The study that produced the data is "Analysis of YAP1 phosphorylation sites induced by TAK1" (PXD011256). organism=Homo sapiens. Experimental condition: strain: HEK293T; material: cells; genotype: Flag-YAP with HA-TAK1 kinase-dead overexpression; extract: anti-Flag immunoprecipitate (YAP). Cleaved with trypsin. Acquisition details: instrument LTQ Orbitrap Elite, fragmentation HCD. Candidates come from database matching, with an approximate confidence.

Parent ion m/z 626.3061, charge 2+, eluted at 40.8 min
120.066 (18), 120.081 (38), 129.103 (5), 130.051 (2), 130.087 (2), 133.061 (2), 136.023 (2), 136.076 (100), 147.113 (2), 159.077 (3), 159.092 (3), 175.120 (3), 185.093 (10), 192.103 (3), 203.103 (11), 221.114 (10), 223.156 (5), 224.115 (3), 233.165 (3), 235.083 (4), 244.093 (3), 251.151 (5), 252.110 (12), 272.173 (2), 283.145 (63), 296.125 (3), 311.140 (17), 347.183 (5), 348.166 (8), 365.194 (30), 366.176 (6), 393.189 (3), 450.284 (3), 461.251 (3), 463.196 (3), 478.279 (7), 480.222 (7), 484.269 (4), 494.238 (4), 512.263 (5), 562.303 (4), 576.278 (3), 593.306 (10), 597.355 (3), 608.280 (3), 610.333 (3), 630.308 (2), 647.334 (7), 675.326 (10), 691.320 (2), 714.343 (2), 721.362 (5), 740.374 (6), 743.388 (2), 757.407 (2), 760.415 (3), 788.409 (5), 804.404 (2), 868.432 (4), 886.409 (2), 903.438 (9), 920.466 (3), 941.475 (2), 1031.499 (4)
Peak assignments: 120.066: y1, 221.114: y2, 714.343: y6, 941.475: y8, 311.140: b2, 675.326: b5, 788.409: b6, 903.438: b7, 1031.499: b8, 203.103: y2-H2O, 886.409: b7-NH3, 283.145: a2, 647.334: a5, 760.415: a6, 223.156: internal HI-CO, 224.115: internal NH-CO, 244.093: internal DQ, 251.151: internal HI, 252.110: internal NH, 365.194: internal LNH, 366.176: internal HID, 478.279: internal LNHI, 480.222: internal NHID, 494.238: internal HIDQ, 512.263: internal FLNH, 120.081: immonium F, 136.076: immonium Y
Best hit: YFLNHIDQTT [99%]
Precursor mass error: +3.6 ppm
Bonds covered: 7 of 9
Protein match: Transcriptional coactivator YAP1 (YAP1, P46937)
Position in protein: 188-197
Precursor neutral mass: 1250.598 Da
Order not fixed by the main ion series: Y1-F2, L3-N4